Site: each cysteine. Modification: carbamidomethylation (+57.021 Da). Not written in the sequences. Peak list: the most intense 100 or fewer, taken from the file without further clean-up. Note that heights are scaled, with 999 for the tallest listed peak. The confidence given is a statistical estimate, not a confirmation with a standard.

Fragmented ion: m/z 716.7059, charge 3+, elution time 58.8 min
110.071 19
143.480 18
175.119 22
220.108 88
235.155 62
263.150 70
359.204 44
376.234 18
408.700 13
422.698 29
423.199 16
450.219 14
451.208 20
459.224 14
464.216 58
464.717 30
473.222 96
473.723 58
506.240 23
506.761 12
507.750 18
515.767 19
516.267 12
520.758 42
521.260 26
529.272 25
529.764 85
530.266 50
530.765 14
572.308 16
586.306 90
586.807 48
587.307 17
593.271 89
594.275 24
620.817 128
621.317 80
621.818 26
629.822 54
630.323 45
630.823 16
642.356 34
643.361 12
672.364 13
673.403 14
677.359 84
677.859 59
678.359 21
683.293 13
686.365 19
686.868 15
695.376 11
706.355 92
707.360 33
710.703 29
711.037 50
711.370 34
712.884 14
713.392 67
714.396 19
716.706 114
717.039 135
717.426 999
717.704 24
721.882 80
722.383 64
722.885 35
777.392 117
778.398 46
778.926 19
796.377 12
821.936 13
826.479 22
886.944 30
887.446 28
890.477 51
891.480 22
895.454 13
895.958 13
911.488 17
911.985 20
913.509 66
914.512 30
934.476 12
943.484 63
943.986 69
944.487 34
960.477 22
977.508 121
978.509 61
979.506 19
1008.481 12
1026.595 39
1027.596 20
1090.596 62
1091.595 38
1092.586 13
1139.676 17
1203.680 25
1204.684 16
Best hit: (+26.02)-VHINGCHTLLSLALSM(+15.99)PSR
Estimated confidence: 85%
Not ruled out: -
Calculated mass: 2147.0980 Da
Precursor error: -1.0 ppm
Share of listed intensity explained: 72%
Cleavages seen: 13 of 18
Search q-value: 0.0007
Stretches of unproven order: V1-H2, N4-H7, P17-S18
Fragment ions: 717.039 prec^3 M+1 | 620.817 b11-H2O^2 | 977.508 y9 | 777.392 y7 | 716.706 prec^3 | 473.222 b8^2 | 706.355 y6 | 586.306 b10^2 | 593.271 y5 | 529.764 b9^2 | 677.359 b12-H2O^2 | 721.882 b13^2 | 621.317 b11-H2O^2 M+1 | 263.150 b2 | 943.986 y17^2 M+1 | 713.392 y7-CH4SO | 913.509 y9-CH4SO | 722.383 b13^2 M+1 | 943.484 y17^2 | 1090.596 y10 | 235.155 a2 | 978.509 y9 M+1 | 677.859 b12-H2O^2 M+1 | 464.216 b8-H2O^2 | 473.723 b8^2 M+1 | 629.822 b11^2 | 890.477 y8 | 530.266 b9^2 M+1 | 711.037 prec-NH3^3 | 586.807 b10^2 M+1 | 778.398 y7 M+1 | 630.323 b11^2 M+1 | 359.204 y3 | 520.758 b9-H2O^2 | 1026.595 y10-CH4SO | 1091.595 y10 M+1 | 722.885 b13^2 M+2 | 642.356 y6-CH4SO | 711.370 prec-NH3^3 M+1 | 944.487 y17^2 M+2 | 707.360 y6 M+1 | 914.512 y9-CH4SO M+1 | 464.717 b8-H2O^2 M+1 | 886.944 y16^2 | 710.703 prec-H2O^3 | 422.698 b7^2 | 887.446 y16^2 M+1 | 621.818 b11-H2O^2 M+2 | 521.260 b9-H2O^2 M+1 | 1203.680 y11 | 529.272 y5-CH4SO | 594.275 y5 M+1 | 506.240 y4 | 960.477 y9-NH3 | 175.119 y1 | 826.479 y8-CH4SO | 891.480 y8 M+1 | 678.359 b12-H2O^2 M+2 | 911.985 y17-CH4SO^2 M+1 | 1027.596 y10-CH4SO M+1 | 686.365 b12^2 | 979.506 y9 M+2 | 714.396 y7-CH4SO M+1 | 110.071 imm H | 376.234 b3 | 911.488 y17-CH4SO^2 | 587.307 b10^2 M+2 | 1139.676 y11-CH4SO | 423.199 b7^2 M+1 | 630.823 b11^2 M+2 | 1204.684 y11 M+1 | 686.868 b12^2 M+1 | 712.884 b13-H2O^2 | 530.765 b9^2 M+2 | 821.936 b15^2 | 895.454 b16^2 | 895.958 b16^2 M+1 | 643.361 y6-CH4SO M+1 | 934.476 y17-H2O^2 | 695.376 prec-CH4SO^3

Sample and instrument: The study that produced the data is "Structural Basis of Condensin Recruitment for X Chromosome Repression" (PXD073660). The sample derives from Caenorhabditis elegans. Conditions of this sample: treatment: BS3 cross-linking; dose: 0.5 mM BS3; extract: in-gel trypsin digest of cross-linked bands. Peptides were produced with trypsin as the protease. Note that the instrument was Orbitrap Ascend.